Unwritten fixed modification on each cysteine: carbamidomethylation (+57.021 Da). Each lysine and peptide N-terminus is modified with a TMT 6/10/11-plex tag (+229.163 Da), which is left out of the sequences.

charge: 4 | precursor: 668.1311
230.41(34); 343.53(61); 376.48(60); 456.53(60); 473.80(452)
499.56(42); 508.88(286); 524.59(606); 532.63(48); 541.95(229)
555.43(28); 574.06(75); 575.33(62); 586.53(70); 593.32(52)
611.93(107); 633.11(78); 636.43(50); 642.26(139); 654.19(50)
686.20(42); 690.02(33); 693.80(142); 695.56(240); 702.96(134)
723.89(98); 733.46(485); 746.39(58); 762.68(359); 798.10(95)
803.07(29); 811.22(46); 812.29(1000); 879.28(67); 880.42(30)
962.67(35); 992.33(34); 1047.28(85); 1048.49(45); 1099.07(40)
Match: LIGNESKGEHVPGFCLPK
Confidence: secure
Formula: C112[13C]12H200N27[15N]3O32S | Calculated mass: 2668.4979 Da | Mass error: -1.0 ppm | Matched intensity: 76% | Protein: Stalled ribosome sensor GCN1 (GCN1, Q92616) | Location: 2241-2258 | Observed mass: 2668.495 Da
Assignments: b1 (343.53), y1 (376.48), b2 (456.53), y2 (473.80), b10^3 (508.88), y7^2 (524.59), b11^3 (541.95), y8^2 (574.06), y3 (586.53), b14^3 or y9^2 (642.26), b9^2 (693.80), b15^3 (695.56), b16^3 (733.46), b10^2 (762.68), b11^2 (812.29), b14^2 (962.67)

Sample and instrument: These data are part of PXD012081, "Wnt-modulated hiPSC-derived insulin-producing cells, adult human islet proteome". This one is from Homo sapiens. Experimental condition: run type: fraction series; material: hiPSC-derived pancreatic endocrine cells and adult pancreatic islets (mixed in TMT pool); extract: basic pH reversed-phase peptide fraction. Cleavage enzyme: trypsin. The spectra come from Orbitrap Fusion, and fragmentation was by CID. Expect fragment mass errors of up to 0.5 m/z.